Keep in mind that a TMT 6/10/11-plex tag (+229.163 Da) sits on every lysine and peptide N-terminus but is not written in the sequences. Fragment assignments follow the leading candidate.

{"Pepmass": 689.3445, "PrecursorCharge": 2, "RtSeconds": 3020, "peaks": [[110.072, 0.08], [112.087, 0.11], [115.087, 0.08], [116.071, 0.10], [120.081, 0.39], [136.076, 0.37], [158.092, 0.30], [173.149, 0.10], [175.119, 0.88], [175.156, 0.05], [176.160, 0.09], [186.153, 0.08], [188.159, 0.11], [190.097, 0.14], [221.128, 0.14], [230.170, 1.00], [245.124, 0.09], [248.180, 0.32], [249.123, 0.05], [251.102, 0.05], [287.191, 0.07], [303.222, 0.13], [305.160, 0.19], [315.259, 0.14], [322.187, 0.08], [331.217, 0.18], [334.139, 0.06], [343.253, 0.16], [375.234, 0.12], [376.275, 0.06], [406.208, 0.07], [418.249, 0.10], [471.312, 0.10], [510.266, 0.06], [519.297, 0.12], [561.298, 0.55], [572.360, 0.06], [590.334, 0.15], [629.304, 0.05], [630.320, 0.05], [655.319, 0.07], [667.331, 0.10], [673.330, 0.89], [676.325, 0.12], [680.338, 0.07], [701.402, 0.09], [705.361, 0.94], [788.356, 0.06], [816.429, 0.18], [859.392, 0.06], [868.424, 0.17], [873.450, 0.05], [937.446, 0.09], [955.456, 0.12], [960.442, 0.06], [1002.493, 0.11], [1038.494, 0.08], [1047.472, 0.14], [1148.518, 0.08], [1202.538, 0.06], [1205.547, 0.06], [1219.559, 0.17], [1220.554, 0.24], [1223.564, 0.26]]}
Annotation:
y1+ +R: 175.119
y2+ +F: 322.187
y4+ +ST: 510.266
y5+ +Y: 673.330
y6+ +D: 788.356
y7+ +A: 859.392
y8+ +T: 960.442
y9+ +S: 1047.472
b1+ +T: 331.217
b2+ +S: 418.249
b3+ +T: 519.297
b4+ +A: 590.334
b5+ +D: 705.361
b6+ +Y: 868.424
b7+ +S: 955.456
y1-NH3+: 158.092
y2-NH3+: 305.160
y3-NH3+: 406.208
y5-H2O+: 655.319
b7-H2O+: 937.446
b8-H2O+: 1038.494
a1+: 303.222
precursor-H2O++: 680.338
TF-CO internal: 221.128
TF internal: 249.123
YS internal: 251.102
immonium R-NH3: 112.087
immonium F: 120.081
immonium Y: 136.076
whole tag: 230.170
Possible peptides:
1. TSTADYSTFR: almost certain, 99%
Formula: C57[13C]4H93N14[15N]O21; Calculated mass: 1376.6775 Da; Neutral mass: 1376.674 Da; Order taken from the database: none

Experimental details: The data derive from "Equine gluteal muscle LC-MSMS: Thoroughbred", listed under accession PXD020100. Sample origin: Equus caballus. Sample conditions: strain: Thoroughbred; material: gluteus medius muscle; mixed groups: 5 RER-susceptible and 5 control horses in one TMT11 multiplex. The protein sample was treated with trypsin for digestion. Acquisition was done on Q Exactive HF.